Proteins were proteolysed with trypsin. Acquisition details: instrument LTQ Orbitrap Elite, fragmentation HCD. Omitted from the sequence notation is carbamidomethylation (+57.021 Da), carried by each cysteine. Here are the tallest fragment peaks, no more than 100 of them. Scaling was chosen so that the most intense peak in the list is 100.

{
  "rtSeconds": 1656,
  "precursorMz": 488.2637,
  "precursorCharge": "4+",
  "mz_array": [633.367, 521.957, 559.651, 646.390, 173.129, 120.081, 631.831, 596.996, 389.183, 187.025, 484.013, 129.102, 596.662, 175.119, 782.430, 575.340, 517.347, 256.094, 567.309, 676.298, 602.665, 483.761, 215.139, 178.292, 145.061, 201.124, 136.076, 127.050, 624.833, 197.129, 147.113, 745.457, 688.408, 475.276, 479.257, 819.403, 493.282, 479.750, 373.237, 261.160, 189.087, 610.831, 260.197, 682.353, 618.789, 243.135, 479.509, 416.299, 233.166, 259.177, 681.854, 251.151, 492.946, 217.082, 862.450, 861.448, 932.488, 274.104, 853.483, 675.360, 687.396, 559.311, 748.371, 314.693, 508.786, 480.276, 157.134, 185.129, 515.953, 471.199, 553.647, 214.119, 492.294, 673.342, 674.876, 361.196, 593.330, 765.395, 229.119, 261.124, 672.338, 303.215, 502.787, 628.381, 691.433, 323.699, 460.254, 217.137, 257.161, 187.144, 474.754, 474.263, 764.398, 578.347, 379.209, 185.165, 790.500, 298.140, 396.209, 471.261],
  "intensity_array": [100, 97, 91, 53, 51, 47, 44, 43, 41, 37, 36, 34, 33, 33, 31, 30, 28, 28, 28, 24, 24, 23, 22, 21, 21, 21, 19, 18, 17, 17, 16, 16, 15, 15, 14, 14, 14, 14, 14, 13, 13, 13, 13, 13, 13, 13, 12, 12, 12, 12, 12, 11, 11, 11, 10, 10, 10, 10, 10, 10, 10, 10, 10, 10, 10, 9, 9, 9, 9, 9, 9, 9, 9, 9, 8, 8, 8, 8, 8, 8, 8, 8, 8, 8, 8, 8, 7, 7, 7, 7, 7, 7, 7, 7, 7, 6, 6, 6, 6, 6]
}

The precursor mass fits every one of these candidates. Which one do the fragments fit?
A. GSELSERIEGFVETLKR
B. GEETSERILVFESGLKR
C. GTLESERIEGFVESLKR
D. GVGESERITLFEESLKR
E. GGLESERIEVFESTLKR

A. Compare the matched b and y ions: 17 for A, 3 for B, 3 for C, 4 for D and 5 for E.

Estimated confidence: very high, 99%
Peak labels: 175.119 -> y1; 303.215 -> y2; 416.299 -> y3; 517.347 -> y4; 259.177 -> y4++; 646.390 -> y5; 323.699 -> y5++; 745.457 -> y6; 373.237 -> y6++; 475.276 -> y8++; 492.946 -> y12+++; 782.430 -> y13++; 521.957 -> y13+++; 559.651 -> y14+++; 602.665 -> y15+++; 145.061 -> b2; 274.104 -> b3; 628.381 -> y5-H2O; 314.693 -> y5-H2O++; 127.050 -> b2-H2O; 256.094 -> b3-H2O; 483.761 -> prec-H2O++++; 484.013 -> prec-NH3++++; 120.081 -> F immonium; 493.282 -> y12+++ iso1